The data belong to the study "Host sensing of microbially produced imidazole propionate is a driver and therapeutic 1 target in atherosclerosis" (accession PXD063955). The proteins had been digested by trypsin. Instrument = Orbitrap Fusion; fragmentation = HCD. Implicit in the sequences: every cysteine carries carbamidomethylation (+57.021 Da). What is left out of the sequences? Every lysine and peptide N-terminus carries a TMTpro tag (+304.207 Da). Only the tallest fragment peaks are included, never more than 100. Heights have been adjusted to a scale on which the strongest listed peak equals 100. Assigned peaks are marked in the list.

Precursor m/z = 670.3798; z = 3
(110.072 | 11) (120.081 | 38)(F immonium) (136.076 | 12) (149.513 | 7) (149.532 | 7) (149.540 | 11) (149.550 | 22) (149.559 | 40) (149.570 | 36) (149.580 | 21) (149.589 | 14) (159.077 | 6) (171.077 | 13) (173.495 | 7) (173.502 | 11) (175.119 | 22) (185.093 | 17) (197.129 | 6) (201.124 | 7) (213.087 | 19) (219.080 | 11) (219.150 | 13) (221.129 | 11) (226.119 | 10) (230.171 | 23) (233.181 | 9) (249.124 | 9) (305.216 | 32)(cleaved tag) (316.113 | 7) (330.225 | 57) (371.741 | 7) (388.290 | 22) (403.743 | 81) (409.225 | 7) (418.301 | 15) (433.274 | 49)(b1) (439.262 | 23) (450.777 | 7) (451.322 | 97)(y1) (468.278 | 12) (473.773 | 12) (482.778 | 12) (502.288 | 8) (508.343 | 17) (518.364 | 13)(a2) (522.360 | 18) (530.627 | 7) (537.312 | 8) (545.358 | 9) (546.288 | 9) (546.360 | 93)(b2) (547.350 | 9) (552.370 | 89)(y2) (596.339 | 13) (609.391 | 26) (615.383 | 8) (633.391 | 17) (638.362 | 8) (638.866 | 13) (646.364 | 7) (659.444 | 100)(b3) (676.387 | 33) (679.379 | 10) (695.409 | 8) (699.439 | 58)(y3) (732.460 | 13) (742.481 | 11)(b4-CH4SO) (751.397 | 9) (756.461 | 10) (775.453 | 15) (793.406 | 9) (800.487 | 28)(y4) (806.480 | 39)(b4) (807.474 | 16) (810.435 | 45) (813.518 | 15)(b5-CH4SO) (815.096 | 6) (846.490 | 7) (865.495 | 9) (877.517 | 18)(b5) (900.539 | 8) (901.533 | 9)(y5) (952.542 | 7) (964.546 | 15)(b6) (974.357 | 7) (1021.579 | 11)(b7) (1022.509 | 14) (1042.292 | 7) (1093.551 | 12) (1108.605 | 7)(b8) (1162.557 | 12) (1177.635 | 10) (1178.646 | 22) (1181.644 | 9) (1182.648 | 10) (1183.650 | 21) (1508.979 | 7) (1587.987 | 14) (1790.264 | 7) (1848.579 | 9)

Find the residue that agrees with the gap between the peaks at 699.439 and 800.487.
The residue mass of threonine (T) is 101.048, which matches the gap of 101.048.

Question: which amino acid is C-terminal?
K, that is, lysine.

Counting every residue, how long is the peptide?
Its length is 13 residues.

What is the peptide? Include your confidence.
QILM(ox)ASGSTTFTK
Reliability: secure

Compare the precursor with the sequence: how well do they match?
The mass error is +0.8 ppm, as the calculated m/z is 670.3793.

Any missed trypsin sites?
Count: 0.

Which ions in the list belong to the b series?
b1, b2, b3, b4, b5, b6, b7 and b8.